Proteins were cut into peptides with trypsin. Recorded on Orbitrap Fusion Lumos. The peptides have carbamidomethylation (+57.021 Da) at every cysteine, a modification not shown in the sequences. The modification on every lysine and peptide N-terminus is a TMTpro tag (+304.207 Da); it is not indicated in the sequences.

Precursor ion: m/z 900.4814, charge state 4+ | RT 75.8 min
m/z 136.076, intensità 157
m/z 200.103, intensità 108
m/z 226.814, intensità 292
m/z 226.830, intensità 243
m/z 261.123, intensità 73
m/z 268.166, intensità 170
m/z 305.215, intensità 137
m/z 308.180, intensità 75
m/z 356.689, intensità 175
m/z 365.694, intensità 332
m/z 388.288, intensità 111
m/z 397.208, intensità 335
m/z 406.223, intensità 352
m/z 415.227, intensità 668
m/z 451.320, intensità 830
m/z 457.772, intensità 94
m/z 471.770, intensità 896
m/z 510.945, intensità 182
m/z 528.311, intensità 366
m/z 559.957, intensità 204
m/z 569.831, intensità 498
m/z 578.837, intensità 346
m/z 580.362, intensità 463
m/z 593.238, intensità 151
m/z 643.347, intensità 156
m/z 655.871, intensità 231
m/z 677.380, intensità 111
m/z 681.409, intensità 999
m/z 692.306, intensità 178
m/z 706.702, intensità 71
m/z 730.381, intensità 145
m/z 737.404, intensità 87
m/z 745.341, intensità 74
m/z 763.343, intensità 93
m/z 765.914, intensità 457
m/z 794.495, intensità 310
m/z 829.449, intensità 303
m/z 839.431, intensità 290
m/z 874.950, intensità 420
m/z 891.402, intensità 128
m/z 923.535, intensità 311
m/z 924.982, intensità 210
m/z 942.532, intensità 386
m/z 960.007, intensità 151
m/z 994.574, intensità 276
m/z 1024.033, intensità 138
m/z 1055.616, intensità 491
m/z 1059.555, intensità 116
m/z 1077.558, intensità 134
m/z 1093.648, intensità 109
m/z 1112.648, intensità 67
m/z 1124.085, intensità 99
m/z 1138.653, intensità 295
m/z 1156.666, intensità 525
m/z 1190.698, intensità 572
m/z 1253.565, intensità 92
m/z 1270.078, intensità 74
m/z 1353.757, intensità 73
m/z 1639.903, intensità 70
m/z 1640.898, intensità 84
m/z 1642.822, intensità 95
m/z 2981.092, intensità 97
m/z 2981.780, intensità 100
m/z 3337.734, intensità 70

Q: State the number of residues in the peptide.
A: Number of residues: 28.

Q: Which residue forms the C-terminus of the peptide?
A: Lysine, symbol K.

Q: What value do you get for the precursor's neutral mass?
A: 3597.896 Da, found by subtracting 1.00728 from the m/z and multiplying the difference by 4.

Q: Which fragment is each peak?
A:
  136.076 imm Y
  200.103 int. AQ
  261.123 int. YP
  268.166 int. PVA
  305.215 whole tag
  356.689 b(4)-H2O^2
  365.694 b(4)^2
  397.208 int. PVAE
  406.223 b(5)-H2O^2
  415.227 b(5)^2
  451.320 y(1)
  471.770 b(6)^2
  528.311 b(7)^2
  569.831 b(8)-H2O^2
  578.837 b(8)^2
  580.362 y(2)
  593.238 int. PGYGM(ox)A
  643.347 b(3)
  655.871 b(10)^2
  677.380 y(9)^2
  681.409 y(3)
  730.381 b(4)
  737.404 b(11)^2
  765.914 b(12)^2
  794.495 y(4)
  829.449 b(5)
  839.431 b(13)^2
  874.950 b(14)^2
  923.535 y(5)
  942.532 b(6)
  960.007 b(16)^2
  994.574 y(6)
  1024.033 b(17)^2
  1055.616 b(7)
  1059.555 b(18)^2
  1093.648 y(7)
  1138.653 b(8)-H2O
  1156.666 b(8)
  1190.698 y(8)
  1353.757 y(9)

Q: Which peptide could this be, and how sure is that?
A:
1. NSHSVIITPGYGM(ox)AVAQAQYPVAEITEK (near certain)